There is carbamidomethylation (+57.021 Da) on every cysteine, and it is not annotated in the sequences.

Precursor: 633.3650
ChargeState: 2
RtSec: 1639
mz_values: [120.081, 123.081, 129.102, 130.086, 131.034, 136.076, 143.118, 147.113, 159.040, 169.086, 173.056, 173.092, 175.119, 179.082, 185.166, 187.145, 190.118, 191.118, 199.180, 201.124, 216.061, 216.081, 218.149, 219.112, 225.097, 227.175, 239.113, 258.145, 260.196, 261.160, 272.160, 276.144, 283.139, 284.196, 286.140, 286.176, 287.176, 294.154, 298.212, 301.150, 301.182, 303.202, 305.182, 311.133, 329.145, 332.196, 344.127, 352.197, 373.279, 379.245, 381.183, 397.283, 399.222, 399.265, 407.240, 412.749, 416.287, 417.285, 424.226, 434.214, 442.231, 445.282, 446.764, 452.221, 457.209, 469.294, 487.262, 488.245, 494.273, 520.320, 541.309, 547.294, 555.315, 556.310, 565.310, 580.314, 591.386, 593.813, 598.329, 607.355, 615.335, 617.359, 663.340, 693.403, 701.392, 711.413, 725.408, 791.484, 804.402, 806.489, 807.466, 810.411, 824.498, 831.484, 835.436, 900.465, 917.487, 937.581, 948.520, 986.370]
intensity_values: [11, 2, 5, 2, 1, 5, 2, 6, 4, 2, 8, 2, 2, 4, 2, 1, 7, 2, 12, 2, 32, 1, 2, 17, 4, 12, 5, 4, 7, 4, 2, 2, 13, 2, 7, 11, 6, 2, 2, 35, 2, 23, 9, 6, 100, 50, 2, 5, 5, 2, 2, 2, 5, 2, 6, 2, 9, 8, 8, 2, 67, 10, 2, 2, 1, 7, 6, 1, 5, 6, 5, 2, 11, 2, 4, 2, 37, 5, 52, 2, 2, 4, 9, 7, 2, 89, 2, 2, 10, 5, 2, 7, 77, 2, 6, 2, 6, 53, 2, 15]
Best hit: [+43.0058]-DGLLIIGVHSAK - 0.99
Molecular formula: C56H96N16O17; Calculated monoisotopic mass: 1264.7139 Da; Explained intensity: 53%; Source protein: NHL repeat-containing protein 2 (NHLRC2, Q8NBF2); Protein positions: 111-122; Precursor neutral mass: 1264.715 Da; Order not shown by the fragments: V8-H9
Labelled peaks: y1-H2O+ 129.102, y1-NH3+ 130.086, y1+ 147.113, b1+ 159.040, int. LL-CO 199.180, y2-NH3+ 201.124, b2+ 216.061, y2+ 218.149, int. HS 225.097, int. LL 227.175, int. GLL 284.196, int. GVH 294.154, a3+ 301.150, y3+ 305.182, b3-H2O+ 311.133, b3+ 329.145, int. GLLI 397.283, int. IGVH 407.240, y8++ 412.749, y4-H2O+ 424.226, b4+ 442.231, y9++ 469.294, y5+ 541.309, b5+ 555.315, y6-H2O+ 580.314, y6+ 598.329, y7-H2O+ 693.403, y7+ 711.413, y8-NH3+ 807.466, y9+ 937.581

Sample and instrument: The sample was obtained from Homo sapiens. The sample: run type: fraction series; strain: HEK293; material: cells; fraction: 08. The proteins underwent trypsin digestion. Tandem mass spectra were obtained by HCD.